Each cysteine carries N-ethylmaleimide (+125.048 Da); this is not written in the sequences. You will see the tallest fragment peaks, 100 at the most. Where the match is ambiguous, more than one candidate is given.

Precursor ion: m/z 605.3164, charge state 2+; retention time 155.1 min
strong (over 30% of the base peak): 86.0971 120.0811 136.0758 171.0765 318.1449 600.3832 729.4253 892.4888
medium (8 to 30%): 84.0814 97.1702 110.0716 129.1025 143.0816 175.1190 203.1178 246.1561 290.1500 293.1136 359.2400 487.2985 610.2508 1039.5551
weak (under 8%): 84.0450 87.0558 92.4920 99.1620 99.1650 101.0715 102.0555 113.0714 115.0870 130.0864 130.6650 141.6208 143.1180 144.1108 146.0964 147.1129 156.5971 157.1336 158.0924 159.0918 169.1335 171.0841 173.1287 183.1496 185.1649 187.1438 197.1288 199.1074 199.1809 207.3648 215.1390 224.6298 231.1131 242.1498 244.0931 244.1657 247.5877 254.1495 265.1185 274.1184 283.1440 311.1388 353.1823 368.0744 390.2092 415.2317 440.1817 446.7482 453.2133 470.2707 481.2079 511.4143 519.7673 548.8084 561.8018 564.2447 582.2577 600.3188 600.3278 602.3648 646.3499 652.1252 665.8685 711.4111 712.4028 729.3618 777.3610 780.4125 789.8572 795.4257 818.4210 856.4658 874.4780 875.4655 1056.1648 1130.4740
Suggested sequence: [+26.0157]-SGFYELQLAR
Match confidence: 0.80
Ions assigned: {"171.08": "b2", "892.49": "y7", "120.08": "imm(F)", "729.43": "y6", "600.38": "y5", "318.14": "b3", "86.10": "imm(L/I)", "136.08": "imm(Y)", "487.30": "y4", "143.08": "a2", "175.12": "y1", "290.15": "a3", "1039.56": "y8", "359.24": "y3", "246.16": "y2", "610.25": "b5", "293.11": "internal YE", "265.12": "internal YE-CO", "481.21": "b4", "283.14": "internal FY-CO", "84.05": "imm(E-H2O)", "101.07": "imm(Q)", "711.41": "y6-H2O", "453.21": "a4", "582.26": "a5", "311.14": "internal FY", "102.06": "imm(E)", "242.15": "internal LQ", "158.09": "y1-NH3", "470.27": "y4-NH3", "440.18": "internal FYE", "875.47": "y7-NH3", "874.48": "y7-H2O", "712.40": "y6-NH3", "446.75": "y7 2+"}

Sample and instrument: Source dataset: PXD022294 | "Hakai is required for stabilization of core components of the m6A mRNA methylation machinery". The sample originates from Drosophila melanogaster. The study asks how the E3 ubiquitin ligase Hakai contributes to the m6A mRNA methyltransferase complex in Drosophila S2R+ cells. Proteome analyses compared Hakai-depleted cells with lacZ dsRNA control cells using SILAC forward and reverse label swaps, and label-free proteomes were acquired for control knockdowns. Sample conditions: strain: S2R+; material: cells; genotype: control knockdown (lacZ dsRNA). Protease for the digest: trypsin. Run on Q Exactive Plus, fragmented with HCD.